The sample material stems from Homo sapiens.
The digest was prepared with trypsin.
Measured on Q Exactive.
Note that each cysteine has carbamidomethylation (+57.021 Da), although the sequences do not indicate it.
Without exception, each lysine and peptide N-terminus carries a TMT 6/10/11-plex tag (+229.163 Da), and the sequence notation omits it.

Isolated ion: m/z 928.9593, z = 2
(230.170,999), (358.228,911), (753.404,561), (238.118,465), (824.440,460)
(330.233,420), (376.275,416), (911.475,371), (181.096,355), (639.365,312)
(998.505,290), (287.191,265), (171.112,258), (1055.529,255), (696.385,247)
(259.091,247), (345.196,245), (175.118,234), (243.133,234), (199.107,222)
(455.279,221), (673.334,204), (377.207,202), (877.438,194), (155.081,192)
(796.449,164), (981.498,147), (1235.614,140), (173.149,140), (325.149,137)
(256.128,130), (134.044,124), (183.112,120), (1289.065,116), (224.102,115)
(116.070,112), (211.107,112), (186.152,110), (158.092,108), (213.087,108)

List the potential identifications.
GAPPSGGASSGPTIEEVD (prob. 0.99)

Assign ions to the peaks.
134.04 = y1; 287.19 = b1; 358.23 = b2; 455.28 = b3; 639.37 = b5; 696.39 = b6; 753.40 = b7; 824.44 = b8; 911.48 = b9; 998.51 = b10; 1055.53 = b11; 1235.61 = b13-H2O; 330.23 = a2; 796.45 = a8; 155.08 = internal-GP; 171.11 = internal-PT-CO; 181.10 = internal-PT-H2O; 199.11 = internal-PT; 238.12 = internal-GPT-H2O; 243.13 = internal-IE; 256.13 = internal-GPT; 259.09 = internal-EE; 230.17 = tag ion

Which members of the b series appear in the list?
b1, b2, b3, b5, b6, b7, b8, b9, b10 and b11.

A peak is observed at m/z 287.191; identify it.
m/z 287.191 is assigned as b1, that is, the first residue (G), charge 1+.